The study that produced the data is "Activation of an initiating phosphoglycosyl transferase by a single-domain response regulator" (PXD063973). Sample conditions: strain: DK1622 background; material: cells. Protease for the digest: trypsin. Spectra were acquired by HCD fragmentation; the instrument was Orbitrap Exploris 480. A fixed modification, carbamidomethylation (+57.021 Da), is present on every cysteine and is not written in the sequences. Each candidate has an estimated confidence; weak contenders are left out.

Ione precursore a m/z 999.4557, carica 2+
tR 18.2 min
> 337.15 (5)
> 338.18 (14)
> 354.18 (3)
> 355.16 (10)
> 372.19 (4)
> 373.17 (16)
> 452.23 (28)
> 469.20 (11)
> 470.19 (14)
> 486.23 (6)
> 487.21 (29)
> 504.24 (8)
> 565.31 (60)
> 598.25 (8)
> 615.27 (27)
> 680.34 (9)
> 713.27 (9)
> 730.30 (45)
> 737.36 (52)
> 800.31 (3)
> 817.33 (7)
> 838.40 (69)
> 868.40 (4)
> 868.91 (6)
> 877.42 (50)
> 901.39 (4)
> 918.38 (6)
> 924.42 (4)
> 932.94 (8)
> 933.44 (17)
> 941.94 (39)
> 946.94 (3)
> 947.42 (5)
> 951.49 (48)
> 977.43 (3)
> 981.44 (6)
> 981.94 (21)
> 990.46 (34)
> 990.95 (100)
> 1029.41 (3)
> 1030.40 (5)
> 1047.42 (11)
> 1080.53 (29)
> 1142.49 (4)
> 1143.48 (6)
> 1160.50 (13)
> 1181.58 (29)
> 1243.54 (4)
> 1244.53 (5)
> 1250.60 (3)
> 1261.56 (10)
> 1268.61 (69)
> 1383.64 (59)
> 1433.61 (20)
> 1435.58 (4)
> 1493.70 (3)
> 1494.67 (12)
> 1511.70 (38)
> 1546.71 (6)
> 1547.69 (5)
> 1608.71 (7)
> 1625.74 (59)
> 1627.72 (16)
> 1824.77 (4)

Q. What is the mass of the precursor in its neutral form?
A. 1996.897 Da, calculated as (m/z − 1.00728) × 2.

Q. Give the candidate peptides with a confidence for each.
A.
  DEKNQDSTELTGDINYR, probability 99%

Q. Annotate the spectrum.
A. 338.18 [y2], 354.18 [internal-EKN-18], 355.16 [b3-18], 372.19 [internal-EKN], 373.17 [b3], 452.23 [y3], 469.20 [b4-18], 470.19 [b4-17], 486.23 [internal-KNQD], 487.21 [b4], 565.31 [y4], 598.25 [b5-17], 615.27 [b5], 680.34 [y5], 713.27 [b6-17], 730.30 [b6], 737.36 [y6], 800.31 [b7-17], 817.33 [b7], 838.40 [y7], 868.91 [y15-17(2+)], 877.42 [y15(2+)], 918.38 [b8], 932.94 [y16-18(2+)], 933.44 [y16-18(2+) 13C], 941.94 [y16(2+)], 951.49 [y8], 990.46 [prec-18(2+)], 990.95 [prec-17(2+)], 1029.41 [b9-18], 1030.40 [b9-17], 1047.42 [b9], 1080.53 [y9], 1142.49 [b10-18], 1143.48 [b10-17], 1160.50 [b10], 1181.58 [y10], 1243.54 [b11-18], 1244.53 [b11-17], 1250.60 [y11-18], 1261.56 [b11], 1268.61 [y11], 1383.64 [y12], 1433.61 [b13], 1493.70 [y13-18], 1494.67 [y13-17], 1511.70 [y13], 1608.71 [y14-17], 1625.74 [y14]

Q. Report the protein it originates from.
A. PrkA protein (prkA, Q1D060), residues 256 to 272.

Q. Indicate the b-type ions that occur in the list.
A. b3, b4, b5, b6, b7, b8, b9, b10, b11 and b13.

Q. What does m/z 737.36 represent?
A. The signal at m/z 737.36 corresponds to y6, namely the last 6 residues (GDINYR), charge 1+.

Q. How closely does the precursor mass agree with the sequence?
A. theoretical_mz=999.4560; error=-0.3 ppm.